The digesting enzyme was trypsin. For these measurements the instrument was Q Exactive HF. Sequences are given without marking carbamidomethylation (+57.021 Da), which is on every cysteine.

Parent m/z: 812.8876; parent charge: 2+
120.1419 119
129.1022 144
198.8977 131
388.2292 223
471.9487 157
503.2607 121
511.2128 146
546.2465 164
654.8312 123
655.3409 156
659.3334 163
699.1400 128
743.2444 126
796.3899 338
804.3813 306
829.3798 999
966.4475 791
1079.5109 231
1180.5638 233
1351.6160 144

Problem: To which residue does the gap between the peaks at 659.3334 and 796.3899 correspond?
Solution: The spacing comes out at 137.0565. That corresponds to histidine (H), residue mass 137.0589.

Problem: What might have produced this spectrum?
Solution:
1. NSDKTIHPNDDVNR: firm, 99%

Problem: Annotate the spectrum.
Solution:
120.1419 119 n/a
129.1022 144 n/a
198.8977 131 n/a
388.2292 223 y3
471.9487 157 n/a
503.2607 121 y4
511.2128 146 n/a
546.2465 164 b5
654.8312 123 y11++
655.3409 156 n/a
659.3334 163 b6
699.1400 128 n/a
743.2444 126 n/a
796.3899 338 b7
804.3813 306 precursor-NH3++
829.3798 999 y7
966.4475 791 y8
1079.5109 231 y9
1180.5638 233 y10
1351.6160 144 n/a